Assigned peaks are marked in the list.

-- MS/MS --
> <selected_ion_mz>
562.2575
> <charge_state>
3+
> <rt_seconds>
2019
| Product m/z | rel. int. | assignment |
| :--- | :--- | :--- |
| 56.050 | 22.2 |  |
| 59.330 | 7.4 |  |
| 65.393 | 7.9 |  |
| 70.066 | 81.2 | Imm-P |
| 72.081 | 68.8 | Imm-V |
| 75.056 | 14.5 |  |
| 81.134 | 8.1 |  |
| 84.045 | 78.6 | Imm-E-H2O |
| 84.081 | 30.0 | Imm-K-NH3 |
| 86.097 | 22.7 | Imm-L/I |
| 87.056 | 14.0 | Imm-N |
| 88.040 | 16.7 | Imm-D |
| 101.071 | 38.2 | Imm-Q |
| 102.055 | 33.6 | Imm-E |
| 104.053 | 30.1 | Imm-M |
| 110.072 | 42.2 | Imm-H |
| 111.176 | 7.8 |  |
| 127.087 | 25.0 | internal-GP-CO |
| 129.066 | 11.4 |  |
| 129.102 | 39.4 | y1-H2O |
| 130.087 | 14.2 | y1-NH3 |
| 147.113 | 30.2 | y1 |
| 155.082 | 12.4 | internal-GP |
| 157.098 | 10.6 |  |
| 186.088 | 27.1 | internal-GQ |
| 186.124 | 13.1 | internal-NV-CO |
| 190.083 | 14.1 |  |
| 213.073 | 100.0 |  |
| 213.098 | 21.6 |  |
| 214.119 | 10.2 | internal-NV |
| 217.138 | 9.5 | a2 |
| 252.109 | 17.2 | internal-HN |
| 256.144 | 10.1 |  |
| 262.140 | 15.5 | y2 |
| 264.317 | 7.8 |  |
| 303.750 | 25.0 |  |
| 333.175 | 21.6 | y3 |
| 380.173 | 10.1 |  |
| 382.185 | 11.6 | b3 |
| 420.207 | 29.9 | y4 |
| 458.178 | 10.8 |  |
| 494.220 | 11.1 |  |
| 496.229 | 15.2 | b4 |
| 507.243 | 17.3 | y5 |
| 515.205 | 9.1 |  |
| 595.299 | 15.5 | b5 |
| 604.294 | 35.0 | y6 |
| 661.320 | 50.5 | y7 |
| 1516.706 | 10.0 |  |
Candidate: MLHNVEDGQGPSSADK [99%]
Mods: none | Formula: C68H109N21O27S | Monoisotopic mass: 1683.7522 Da | Explained intensity: 73% | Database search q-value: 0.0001 | Observed mass: 1683.751 Da

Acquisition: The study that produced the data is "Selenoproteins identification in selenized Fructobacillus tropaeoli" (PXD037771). Sample source (organism): Fructobacillus tropaeoli. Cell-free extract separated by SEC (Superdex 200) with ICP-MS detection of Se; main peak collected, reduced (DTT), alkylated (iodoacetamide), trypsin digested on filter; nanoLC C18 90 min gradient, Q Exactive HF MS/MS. Sample conditions: strain: CRL 2034; material: cell-free extract; medium: MRSf; time: 24 h growth; extract: size-exclusion chromatography selenium peak fraction, trypsin digest. Protease for the digest: trypsin. Fragmentation by HCD; spectra measured on Q Exactive HF.